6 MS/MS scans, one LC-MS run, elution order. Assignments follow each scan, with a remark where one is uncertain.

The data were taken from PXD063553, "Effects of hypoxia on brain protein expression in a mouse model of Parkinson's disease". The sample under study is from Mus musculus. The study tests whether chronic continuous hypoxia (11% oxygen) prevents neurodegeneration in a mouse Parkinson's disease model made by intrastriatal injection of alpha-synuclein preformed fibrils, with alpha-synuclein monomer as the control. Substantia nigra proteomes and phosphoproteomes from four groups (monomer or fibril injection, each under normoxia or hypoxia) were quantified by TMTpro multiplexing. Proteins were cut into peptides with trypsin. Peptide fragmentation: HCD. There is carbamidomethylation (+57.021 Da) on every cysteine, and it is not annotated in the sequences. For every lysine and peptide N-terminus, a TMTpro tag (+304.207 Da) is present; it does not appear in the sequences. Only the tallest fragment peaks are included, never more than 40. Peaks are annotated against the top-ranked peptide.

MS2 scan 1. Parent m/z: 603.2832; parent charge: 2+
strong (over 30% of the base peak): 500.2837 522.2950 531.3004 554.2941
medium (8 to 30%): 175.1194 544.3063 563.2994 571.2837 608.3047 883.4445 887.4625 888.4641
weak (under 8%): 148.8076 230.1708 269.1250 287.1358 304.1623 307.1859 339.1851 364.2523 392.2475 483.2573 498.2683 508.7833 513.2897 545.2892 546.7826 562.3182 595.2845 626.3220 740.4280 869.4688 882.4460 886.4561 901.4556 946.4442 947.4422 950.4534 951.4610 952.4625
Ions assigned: 500.2837 is y4 | 554.2941 is p-H3PO4²⁺ | 571.2837 is p-CH4SO²⁺ | 608.3047 is b3-H3PO4 | 175.1194 is y1 | 364.2523 is a1 | 304.1623 is y2 | 392.2475 is b1 | 287.1358 is y2-NH3 | 483.2573 is y4-NH3
Assignment: SM[+15.9949]S[+79.9663]PVER, 98%
Monoisotopic mass: 1204.5484 Da | Neutral mass: 1204.552 Da

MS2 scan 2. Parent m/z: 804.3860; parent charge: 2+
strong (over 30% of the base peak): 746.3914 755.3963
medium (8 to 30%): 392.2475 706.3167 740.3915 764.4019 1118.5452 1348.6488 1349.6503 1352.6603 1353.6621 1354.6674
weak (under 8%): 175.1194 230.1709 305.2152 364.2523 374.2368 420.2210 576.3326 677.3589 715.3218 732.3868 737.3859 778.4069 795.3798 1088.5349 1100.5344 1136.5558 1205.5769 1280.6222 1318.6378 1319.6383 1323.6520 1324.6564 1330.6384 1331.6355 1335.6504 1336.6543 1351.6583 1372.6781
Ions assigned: 755.3963 is p-H3PO4²⁺ | 392.2475 is b1 | 1118.5452 is y12-H3PO4 | 778.4069 is y8 | 175.1194 is y1 | 364.2523 is a1 | 305.2152 is intact tag | 732.3868 is b5-H3PO4 | 795.3798 is p-H2O²⁺ | 576.3326 is b3 | 677.3589 is y7 | 420.2210 is y4
Assignment: SPSSS[+79.9663]TGSIASSR, 50%; SPSS[+79.9663]STGSIASSR, 45%
Same sequence; the site is what is uncertain.
Neutral mass: 1606.757 Da

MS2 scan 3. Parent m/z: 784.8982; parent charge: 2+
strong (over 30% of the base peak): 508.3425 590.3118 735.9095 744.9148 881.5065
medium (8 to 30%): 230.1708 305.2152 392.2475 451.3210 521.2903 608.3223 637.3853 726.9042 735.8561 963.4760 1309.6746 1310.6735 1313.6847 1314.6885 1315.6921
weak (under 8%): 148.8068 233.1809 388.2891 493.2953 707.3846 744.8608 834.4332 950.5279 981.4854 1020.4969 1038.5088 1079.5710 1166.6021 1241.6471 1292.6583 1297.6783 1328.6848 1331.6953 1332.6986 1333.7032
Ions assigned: 735.9095 is p-H3PO4²⁺ | 590.3118 is b3-H3PO4 | 881.5065 is y5 | 508.3425 is y2 | 305.2152 is intact tag | 392.2475 is b1 | 637.3853 is y3 | 521.2903 is b2 | 963.4760 is b6-H3PO4 | 451.3210 is y1 | 950.5279 is y6-H3PO4 | 834.4332 is b5-H3PO4 | 1079.5710 is y7-H3PO4 | 493.2953 is a2 | 1020.4969 is b7-H3PO4
Assignment: SES[+79.9663]PFEGK, 99%
Monoisotopic mass: 1567.7780 Da | Neutral mass: 1567.782 Da

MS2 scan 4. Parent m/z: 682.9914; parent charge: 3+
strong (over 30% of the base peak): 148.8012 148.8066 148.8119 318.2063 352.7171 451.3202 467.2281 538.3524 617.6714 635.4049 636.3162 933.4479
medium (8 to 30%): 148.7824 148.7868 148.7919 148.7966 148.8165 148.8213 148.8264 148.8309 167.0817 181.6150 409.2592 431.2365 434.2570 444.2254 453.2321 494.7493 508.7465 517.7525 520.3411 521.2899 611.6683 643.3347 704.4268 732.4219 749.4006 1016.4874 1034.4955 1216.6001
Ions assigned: 538.3524 is y2 | 635.4049 is y3 | 636.3162 is b3 | 352.7171 is y4-H3PO4²⁺ | 933.4479 is b6-H3PO4 | 451.3202 is y1 | 318.2063 is y3²⁺ | 1034.4955 is b7-H3PO4 | 704.4268 is y4-H3PO4 | 434.2570 is b1 | 749.4006 is b4 | 409.2592 is y5-H3PO4²⁺ | 521.2899 is b2 | 520.3411 is y2-H2O
Assignment: ESDLS[+79.9663]DTLS[+79.9663]PSK, 99%
Monoisotopic mass: 2045.9456 Da | Neutral mass: 2045.952 Da

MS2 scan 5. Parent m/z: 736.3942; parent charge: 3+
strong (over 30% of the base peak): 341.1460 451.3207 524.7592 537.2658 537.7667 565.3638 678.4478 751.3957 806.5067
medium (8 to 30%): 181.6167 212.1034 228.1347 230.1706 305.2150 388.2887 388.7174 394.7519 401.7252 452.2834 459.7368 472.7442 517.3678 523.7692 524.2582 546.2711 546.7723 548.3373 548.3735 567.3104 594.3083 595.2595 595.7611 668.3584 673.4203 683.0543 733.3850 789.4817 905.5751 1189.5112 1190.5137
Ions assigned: 751.3957 is b4-H3PO4 | 565.3638 is y2 | 451.3207 is y1 | 678.4478 is y3 | 806.5067 is y4 | 341.1460 is internal-PNE | 567.3104 is b2 | 305.2150 is intact tag | 789.4817 is y4-NH3 | 212.1034 is internal-PN | 668.3584 is b3 | 905.5751 is y5 | 452.2834 is b1 | 228.1347 is internal-VQ | 1190.5137 is b7 M+1 | 1189.5112 is b7 | 548.3373 is y2-NH3
Assignment: FDTT[+79.9663]PNELVQLNK, 99%
Monoisotopic mass: 2206.1532 Da | Neutral mass: 2206.161 Da

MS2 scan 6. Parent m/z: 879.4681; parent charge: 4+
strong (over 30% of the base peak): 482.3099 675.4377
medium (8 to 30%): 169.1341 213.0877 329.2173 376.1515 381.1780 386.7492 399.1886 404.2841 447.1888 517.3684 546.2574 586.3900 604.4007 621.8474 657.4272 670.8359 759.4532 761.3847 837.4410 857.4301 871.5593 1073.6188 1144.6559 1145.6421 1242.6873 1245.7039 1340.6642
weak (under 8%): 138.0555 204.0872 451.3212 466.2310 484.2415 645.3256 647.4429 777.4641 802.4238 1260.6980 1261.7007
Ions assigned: 675.4377 is b4 | 482.3099 is y4 | 1242.6873 is y12-H3PO4 | 1245.7039 is b10 | 670.8359 is y12²⁺ | 604.4007 is b3 | 447.1888 is internal-PDYA | 621.8474 is y12-H3PO4²⁺ | 871.5593 is b6 | 404.2841 is b1 | 657.4272 is b4-H2O | 546.2574 is internal-PDYAV | 517.3684 is b2 | 376.1515 is internal-PDY | 857.4301 is y7 | 1340.6642 is y12 | 399.1886 is internal-PVSD | 759.4532 is y7-H3PO4 | 586.3900 is b3-H2O | 1145.6421 is y11-H3PO4 | 213.0877 is internal-PD | 1144.6559 is b9 | 1073.6188 is b8 | 484.2415 is internal-PPTST | 647.4429 is a4 | 645.3256 is internal-PDYAVV
Assignment: VISAPVSDATPDYAVVTALPPTSTPPT[+79.9663]PPLR, 65%; VISAPVSDATPDYAVVTALPPTST[+79.9663]PPTPPLR, 15%; VISAPVSDATPDYAVVTALPPTS[+79.9663]TPPTPPLR, 5%
Same sequence; the site is what is uncertain.
Neutral mass: 3513.843 Da